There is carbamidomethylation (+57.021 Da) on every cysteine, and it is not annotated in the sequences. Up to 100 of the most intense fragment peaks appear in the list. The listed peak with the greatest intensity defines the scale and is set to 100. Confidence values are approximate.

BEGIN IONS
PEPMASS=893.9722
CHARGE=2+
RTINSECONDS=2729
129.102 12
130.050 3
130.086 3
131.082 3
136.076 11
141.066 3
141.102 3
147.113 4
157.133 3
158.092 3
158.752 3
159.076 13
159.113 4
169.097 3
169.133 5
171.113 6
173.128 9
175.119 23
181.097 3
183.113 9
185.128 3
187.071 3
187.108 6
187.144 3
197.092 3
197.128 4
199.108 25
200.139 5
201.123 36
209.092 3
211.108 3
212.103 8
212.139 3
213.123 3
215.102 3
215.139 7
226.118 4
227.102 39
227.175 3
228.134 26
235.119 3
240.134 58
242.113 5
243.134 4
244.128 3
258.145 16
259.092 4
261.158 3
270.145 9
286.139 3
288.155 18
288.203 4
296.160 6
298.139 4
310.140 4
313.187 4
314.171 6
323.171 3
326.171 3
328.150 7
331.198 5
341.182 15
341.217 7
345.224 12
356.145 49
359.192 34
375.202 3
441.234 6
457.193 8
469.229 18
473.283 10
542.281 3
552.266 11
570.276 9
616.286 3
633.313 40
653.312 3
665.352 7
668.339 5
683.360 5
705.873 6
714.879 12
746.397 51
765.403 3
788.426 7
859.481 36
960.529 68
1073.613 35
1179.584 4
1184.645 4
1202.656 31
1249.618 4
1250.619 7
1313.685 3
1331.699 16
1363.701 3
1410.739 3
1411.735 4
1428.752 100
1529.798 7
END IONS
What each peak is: 131.082 a(2)+ | 141.066 b(2)-H2O+ | 158.092 y(1)-NH3+ | 159.076 b(2)+ | 159.113 int. SV-CO | 169.097 int. SV-H2O | 171.113 int. GI | 173.128 int. VT-CO | 175.119 y(1)+ | 181.097 int. TP-H2O | 183.113 int. VT-H2O | 187.108 int. SV | 187.144 int. LT-CO | 197.128 int. LT-H2O | 199.108 int. TP | 201.123 int. VT | 209.092 int. PE-H2O | 215.139 int. LT | 227.102 int. PE | 227.175 int. LL | 240.134 b(3)-H2O+ | 243.134 int. EL | 258.145 b(3)+ | 259.092 int. EE | 270.145 int. SVT-H2O | 288.155 int. SVT | 288.203 y(2)+ | 310.140 int. TPE-H2O | 328.150 int. TPE | 331.198 a(4)+ | 341.182 b(4)-H2O+ | 345.224 y(3)+ | 356.145 int. PEE | 359.192 b(4)+ | 457.193 int. TPEE | 469.229 int. PEEL | 473.283 y(4)+ | 570.276 int. PEELT | 616.286 y(5)-NH3+ | 633.313 y(5)+ | 683.360 int. PEELTL | 705.873 y(12)-H2O++ | 714.879 y(12)++ | 746.397 y(6)+ | 765.403 y(13)++ | 859.481 y(7)+ | 960.529 y(8)+ | 1073.613 y(9)+ | 1184.645 y(10)-H2O+ | 1202.656 y(10)+ | 1313.685 y(11)-H2O+ | 1331.699 y(11)+ | 1410.739 y(12)-H2O+ | 1411.735 y(12)-NH3+ | 1428.752 y(12)+ | 1529.798 y(13)+
Hits:
* ASVTPEELTLLCQGIR 99%
Modifications: only the fixed ones | Elemental formula: C76H131N21O26S | Explained intensity: 81% | Observed mass: 1785.930 Da | Residues the ladder does not order: A1-S2

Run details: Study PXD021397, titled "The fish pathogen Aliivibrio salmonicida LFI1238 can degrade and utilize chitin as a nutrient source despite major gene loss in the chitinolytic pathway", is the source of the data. The sample was taken from Aliivibrio salmonicida LFI1238. Recorded for this sample: strain: LFI1238; medium: minimal medium with 1% beta-chitin as sole carbon source; time: mid-exponential phase. Digestion enzyme: trypsin. Fragmentation was carried out by HCD, with Q Exactive as the instrument.